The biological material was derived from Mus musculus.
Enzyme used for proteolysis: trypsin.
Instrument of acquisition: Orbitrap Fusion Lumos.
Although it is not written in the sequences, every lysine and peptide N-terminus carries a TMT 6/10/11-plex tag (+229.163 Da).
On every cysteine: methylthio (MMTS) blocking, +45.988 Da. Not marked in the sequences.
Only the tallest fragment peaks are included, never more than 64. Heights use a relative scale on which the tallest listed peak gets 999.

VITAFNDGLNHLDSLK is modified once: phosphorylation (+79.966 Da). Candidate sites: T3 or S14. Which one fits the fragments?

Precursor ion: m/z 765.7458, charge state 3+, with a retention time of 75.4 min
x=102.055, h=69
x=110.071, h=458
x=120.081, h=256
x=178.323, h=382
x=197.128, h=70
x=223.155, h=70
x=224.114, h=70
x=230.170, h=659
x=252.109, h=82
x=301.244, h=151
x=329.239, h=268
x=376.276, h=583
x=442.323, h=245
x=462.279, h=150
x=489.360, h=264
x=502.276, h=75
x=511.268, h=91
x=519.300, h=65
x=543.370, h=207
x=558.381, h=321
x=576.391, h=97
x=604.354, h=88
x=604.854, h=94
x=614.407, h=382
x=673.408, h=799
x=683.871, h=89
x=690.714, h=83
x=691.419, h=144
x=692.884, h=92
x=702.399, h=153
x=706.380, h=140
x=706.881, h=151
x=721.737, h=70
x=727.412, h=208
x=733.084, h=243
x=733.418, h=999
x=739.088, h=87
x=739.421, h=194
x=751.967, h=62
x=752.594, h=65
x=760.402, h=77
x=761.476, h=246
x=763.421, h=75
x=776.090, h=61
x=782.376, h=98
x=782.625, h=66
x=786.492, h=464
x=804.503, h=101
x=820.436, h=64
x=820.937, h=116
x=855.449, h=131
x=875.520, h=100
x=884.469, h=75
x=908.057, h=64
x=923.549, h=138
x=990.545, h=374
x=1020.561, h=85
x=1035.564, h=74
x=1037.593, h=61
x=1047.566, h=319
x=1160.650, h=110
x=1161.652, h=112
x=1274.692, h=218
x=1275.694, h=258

Looking at b(4) at 614.407, b(7) at 990.545 and b(8) at 1047.566, the match is with S14, not with T3. Modified at S14: VITAFNDGLNHLDS(ph)LK.

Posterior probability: 99%
Fragment matches:
- imm H, 110.071
- imm F, 120.081
- int(NH-CO), 224.114
- cleaved tag, 230.170
- int(NH), 252.109
- a(1), 301.244
- b(1), 329.239
- y(1), 376.276
- b(2), 442.323
- y(6)-H3PO4(2+), 462.279
- y(2), 489.360
- y(6)(2+), 511.268
- y(7)-H3PO4(2+), 519.300
- b(3), 543.370
- y(3)-H3PO4, 558.381
- y(9)-H3PO4(2+), 604.354
- y(9)-H3PO4(2+)+i, 604.854
- b(4), 614.407
- y(4)-H3PO4, 673.408
- b(11)(2+), 706.380
- b(11)(2+)+i, 706.881
- p-H3PO4(3+), 733.084
- b(5), 761.476
- y(5)-H3PO4, 786.492
- b(13)(2+), 820.436
- b(13)(2+)+i, 820.937
- b(6), 875.520
- y(5), 884.469
- y(6)-H3PO4, 923.549
- b(7), 990.545
- y(7)-H3PO4, 1037.593
- b(8), 1047.566
- b(9), 1160.650
- b(9)+i, 1161.652
- b(10), 1274.692
- b(10)+i, 1275.694